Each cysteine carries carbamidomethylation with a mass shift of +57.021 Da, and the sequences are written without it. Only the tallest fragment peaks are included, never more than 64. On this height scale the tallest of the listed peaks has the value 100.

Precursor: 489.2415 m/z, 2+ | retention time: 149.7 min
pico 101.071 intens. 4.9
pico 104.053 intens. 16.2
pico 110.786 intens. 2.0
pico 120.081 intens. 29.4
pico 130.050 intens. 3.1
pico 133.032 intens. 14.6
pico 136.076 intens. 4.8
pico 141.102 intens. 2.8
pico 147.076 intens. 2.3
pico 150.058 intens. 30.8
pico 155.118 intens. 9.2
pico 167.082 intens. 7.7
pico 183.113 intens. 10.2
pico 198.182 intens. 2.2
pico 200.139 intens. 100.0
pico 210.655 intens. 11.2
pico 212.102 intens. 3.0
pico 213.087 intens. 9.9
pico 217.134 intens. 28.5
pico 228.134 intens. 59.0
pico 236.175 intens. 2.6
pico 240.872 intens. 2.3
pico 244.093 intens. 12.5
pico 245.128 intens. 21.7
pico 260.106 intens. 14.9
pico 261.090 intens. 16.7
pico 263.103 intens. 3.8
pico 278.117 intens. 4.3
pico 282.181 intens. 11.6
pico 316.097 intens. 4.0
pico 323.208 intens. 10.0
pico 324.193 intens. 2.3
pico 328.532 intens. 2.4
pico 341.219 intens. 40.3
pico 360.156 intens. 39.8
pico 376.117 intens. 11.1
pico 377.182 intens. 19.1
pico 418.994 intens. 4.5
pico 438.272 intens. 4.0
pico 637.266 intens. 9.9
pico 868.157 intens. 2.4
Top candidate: NLIPFDQM
Est. probability: 99%
Mods: none; Error: -0.4 ppm; Explained intensity: 78%; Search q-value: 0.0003; Protein match: ATP synthase peripheral stalk subunit d, mitochondrial (ATP5PD, O75947); Taxon: Homo sapiens; Measured neutral mass: 976.468 Da; Peptide ends: one end was not made by the enzyme
Interpreted peaks: y1 at 150.06 | y2 at 278.12 | y5 at 637.27 | b2 at 228.13 | b3 at 341.22 | b4 at 438.27 | y2-H2O at 260.11 | y2-NH3 at 261.09 | y3-NH3 at 376.12 | b3-H2O at 323.21 | b3-NH3 at 324.19 | a2 at 200.14 | int(PF-CO) at 217.13 | int(DQ) at 244.09 | int(PF) at 245.13 | int(FD) at 263.10 | int(PFD) at 360.16 | immonium Q at 101.07 | immonium M at 104.05 | immonium F at 120.08

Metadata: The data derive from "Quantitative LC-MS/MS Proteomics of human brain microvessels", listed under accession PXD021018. In terms of species, the sample is from Homo sapiens. Brain microvessel protein solubilised with sodium deoxycholate, FASP digestion with Lys-C and trypsin, C18 desalting; 180 min reversed-phase gradient on UltiMate 3000 nanoLC coupled to Q Exactive HF, positive mode data-dependent acquisition. Recorded for this sample: material: brain microvessels; extract: tryptic peptides (FASP). The digesting enzyme was trypsin. Spectra were acquired by HCD fragmentation; the instrument was Q Exactive HF.